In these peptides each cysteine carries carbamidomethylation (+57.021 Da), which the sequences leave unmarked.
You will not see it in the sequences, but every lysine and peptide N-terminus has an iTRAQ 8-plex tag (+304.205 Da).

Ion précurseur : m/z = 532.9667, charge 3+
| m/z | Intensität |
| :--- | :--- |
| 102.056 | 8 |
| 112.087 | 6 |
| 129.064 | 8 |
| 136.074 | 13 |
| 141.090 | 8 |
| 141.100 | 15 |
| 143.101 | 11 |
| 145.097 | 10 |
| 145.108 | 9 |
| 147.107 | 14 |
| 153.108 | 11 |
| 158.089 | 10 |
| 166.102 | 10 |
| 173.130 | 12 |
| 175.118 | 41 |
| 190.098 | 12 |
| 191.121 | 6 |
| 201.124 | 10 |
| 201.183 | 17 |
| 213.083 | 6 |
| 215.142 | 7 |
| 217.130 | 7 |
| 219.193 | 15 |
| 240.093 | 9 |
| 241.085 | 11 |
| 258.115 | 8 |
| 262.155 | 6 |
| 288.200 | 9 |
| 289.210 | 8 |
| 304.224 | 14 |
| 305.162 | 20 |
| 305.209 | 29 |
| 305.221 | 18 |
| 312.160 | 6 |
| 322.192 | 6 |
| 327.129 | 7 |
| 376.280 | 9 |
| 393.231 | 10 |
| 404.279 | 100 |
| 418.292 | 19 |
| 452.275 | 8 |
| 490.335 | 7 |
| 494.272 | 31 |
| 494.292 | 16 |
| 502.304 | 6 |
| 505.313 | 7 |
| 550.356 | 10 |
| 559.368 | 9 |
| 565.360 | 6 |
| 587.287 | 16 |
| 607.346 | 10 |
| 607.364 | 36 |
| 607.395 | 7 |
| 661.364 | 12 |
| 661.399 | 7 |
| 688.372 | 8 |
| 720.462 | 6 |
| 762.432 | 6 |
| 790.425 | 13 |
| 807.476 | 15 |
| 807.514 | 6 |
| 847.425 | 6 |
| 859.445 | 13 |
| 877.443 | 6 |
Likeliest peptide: VEQESLLTAFR 0.99
Modifications: only the fixed ones | Formula: C64[13C]7H117N18[15N]O22 | Theoretical neutral mass: 1595.8826 Da | Precursor mass error: -2.7 ppm | Explained intensity: 39% | Cleavages seen: 8 of 10 | Measured neutral mass: 1595.878 Da
Annotated peaks:
* 175.118 = y(1)
* 322.192 = y(2)
* 393.231 = y(3)
* 494.272 = y(4)
* 607.364 = y(5)
* 807.476 = y(7)
* 404.279 = b(1)
* 790.425 = b(4)
* 877.443 = b(5)
* 305.162 = y(2)-NH3
* 859.445 = b(5)-H2O
* 376.280 = a(1)
* 762.432 = a(4)
* 102.056 = imm(E)
* 112.087 = imm(R-NH3)

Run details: Species: Felis catus. Sample details: time: 7 days post-infection. The peptides result from digestion with trypsin. These spectra were measured on TripleTOF 5600.